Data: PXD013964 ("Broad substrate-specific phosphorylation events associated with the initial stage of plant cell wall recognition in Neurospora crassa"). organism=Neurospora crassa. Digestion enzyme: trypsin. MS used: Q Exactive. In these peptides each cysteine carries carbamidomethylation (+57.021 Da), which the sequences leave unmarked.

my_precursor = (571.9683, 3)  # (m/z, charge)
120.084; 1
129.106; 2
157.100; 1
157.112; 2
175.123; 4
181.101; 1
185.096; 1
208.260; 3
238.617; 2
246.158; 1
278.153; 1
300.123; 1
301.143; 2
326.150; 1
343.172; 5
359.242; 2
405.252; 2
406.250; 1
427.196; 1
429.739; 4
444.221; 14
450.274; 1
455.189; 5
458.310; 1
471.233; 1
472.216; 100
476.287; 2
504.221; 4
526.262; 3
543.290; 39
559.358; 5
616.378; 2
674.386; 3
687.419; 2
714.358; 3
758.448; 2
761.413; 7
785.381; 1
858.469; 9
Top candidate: KT[+79.9663]PPPLAAPSDTVLAR
How sure: 99%
Close rivals: none found
Mods: phosphorylation on T2 | Molecular formula: C73H125N20O25P | Intensity explained: 22% | Organism: Neurospora crassa | Measured neutral mass: 1712.883 Da
Peak annotations: y8 = 858.469 | y7 = 761.413 | y5 = 559.358 | b4 = 504.221 | y8++ = 429.739 | y6 = 674.386 | b6 = 714.358 | b5++ = 301.143 | b7-H3PO4 = 687.419 | y3 = 359.242 | b6-H3PO4 = 616.378 | b8-H3PO4 = 758.448 | int(PPPLA) = 476.287 | int(PPPL) = 405.252 | y4 = 458.310 | b4-H3PO4 = 406.250 | int(PPLAA) = 450.274 | y2 = 246.158